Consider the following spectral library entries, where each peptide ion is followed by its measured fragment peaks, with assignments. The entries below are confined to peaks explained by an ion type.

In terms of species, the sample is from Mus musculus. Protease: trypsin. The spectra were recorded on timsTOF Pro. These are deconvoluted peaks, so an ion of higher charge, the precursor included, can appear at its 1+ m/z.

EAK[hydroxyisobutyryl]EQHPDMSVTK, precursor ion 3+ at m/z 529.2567
389.200; 60 (y7(2+)),
397.208; 253 (b3-H2O),
662.313; 59 (y6-H2O),
777.382; 485 (y7),
1025.472; 225 (y9-NH3),
1042.493; 181 (y9),
1153.532; 193 (y10-H2O),
1171.547; 1000 (y10),
1367.673; 155 (y11-H2O),
1385.676; 833 (y11),
1439.658; 65 (b12),
1456.726; 56 (y12),
1585.762; 760 (precursor)
P(correct): 90%

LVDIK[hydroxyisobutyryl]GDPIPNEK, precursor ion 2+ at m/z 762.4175
258.142; 19 (y2-H2O),
328.185; 68 (b3),
413.273; 61 (a4),
441.268; 36 (b4),
487.250; 299 (y4),
655.401; 169 (b5),
809.437; 21 (b7-H2O),
827.450; 87 (b7),
869.435; 194 (y8),
1037.584; 181 (b9),
1083.566; 169 (y9),
1196.654; 45 (y10),
1311.677; 122 (y11),
1523.825; 1000 (precursor)
P(correct): 90%